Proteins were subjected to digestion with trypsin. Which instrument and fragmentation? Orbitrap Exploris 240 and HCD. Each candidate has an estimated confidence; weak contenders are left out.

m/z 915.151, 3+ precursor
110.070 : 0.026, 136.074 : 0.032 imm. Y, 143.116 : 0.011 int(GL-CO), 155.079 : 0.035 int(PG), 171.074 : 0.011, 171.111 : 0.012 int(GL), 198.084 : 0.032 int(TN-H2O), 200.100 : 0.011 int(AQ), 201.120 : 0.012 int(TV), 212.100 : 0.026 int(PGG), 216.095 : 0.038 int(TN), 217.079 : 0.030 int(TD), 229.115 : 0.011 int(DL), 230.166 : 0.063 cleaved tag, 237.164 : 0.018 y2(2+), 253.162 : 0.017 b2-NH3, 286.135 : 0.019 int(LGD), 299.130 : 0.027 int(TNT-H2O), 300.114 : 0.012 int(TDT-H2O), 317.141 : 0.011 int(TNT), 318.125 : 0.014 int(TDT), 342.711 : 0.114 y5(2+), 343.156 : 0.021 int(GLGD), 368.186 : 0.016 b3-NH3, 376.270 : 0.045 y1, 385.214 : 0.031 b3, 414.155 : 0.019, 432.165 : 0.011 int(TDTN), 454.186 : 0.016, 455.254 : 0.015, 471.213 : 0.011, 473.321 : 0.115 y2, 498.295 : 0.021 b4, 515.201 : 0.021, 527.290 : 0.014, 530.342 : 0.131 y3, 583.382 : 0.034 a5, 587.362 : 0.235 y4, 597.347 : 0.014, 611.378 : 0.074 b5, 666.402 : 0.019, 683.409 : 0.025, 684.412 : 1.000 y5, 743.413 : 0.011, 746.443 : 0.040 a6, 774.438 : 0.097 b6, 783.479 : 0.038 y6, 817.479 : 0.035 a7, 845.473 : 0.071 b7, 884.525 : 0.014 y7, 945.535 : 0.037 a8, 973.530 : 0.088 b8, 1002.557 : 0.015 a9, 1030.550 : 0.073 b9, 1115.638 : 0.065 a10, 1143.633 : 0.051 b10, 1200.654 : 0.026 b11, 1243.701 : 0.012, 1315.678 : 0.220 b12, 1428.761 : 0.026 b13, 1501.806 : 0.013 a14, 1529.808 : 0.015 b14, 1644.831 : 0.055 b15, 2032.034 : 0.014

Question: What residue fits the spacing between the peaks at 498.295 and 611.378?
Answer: That is a gap of 113.083, so it matches leucine or isoleucine (L/I) (residue mass 113.084).

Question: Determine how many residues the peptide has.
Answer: Residues: 24.

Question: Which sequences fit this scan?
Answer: LRDLLYAQGLGDITDTNTVPGGPK[+229.1629] (near certain, 99%)